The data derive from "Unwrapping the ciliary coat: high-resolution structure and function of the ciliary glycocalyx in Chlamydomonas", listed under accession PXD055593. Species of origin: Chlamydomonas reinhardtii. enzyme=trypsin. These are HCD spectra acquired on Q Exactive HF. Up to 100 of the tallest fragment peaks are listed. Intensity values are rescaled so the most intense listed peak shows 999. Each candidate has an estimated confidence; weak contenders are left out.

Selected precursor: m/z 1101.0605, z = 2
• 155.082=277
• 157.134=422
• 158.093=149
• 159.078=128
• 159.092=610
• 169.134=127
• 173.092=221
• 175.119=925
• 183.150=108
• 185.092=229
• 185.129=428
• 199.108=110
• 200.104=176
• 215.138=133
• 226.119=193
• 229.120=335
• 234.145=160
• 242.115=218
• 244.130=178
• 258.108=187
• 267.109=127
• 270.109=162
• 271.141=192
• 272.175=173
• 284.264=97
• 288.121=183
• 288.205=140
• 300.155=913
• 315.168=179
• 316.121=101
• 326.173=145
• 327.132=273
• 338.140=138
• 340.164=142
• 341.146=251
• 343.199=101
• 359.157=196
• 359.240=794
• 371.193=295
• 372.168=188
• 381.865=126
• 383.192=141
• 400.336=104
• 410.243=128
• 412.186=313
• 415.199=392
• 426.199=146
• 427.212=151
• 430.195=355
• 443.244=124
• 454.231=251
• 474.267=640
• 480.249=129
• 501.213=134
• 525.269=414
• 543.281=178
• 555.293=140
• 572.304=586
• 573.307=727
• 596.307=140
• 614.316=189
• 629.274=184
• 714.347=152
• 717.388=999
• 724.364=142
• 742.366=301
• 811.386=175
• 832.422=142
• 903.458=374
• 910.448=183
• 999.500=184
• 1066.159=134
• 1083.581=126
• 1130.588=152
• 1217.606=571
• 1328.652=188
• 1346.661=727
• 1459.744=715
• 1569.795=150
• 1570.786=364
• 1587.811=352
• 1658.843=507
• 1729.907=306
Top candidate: ALDATAAQLESNIADKDDALR
Confidence: secure
Close rivals: nothing close
PTMs: none | Elemental formula: C91H153N27O36 | Calculated monoisotopic mass: 2200.0972 Da | Mass error: +4.2 ppm | Precursor neutral mass: 2200.106 Da
Annotation: 175.119 y(1) +R | 288.205 y(2) +L | 359.240 y(3) +A | 474.267 y(4) +D | 717.388 y(6) +KD | 832.422 y(7) +D | 903.458 y(8) +A | 1130.588 y(10) +NI | 1217.606 y(11) +S | 1346.661 y(12) +E | 1459.744 y(13) +L | 1587.811 y(14) +Q | 1658.843 y(15) +A | 185.129 b(2) +AL | 300.155 b(3) +D | 371.193 b(4) +A | 543.281 b(6) +TA | 614.316 b(7) +A | 742.366 b(8) +Q | 158.093 y(1)-NH3 | 999.500 y(9)-NH3 | 1328.652 y(12)-H2O | 1569.795 y(14)-H2O | 1570.786 y(14)-NH3 | 454.231 b(5)-H2O | 525.269 b(6)-H2O | 596.307 b(7)-H2O | 724.364 b(8)-H2O | 157.134 a(2) | 343.199 a(4) | 155.082 int. AT-H2O | 173.092 int. AT | 200.104 int. AQ | 229.120 int. LD | 244.130 int. DK | 270.109 int. DAT-H2O | 271.141 int. AAQ | 288.121 int. DAT | 315.168 int. SNI | 359.157 int. DKD | 430.195 int. ADKD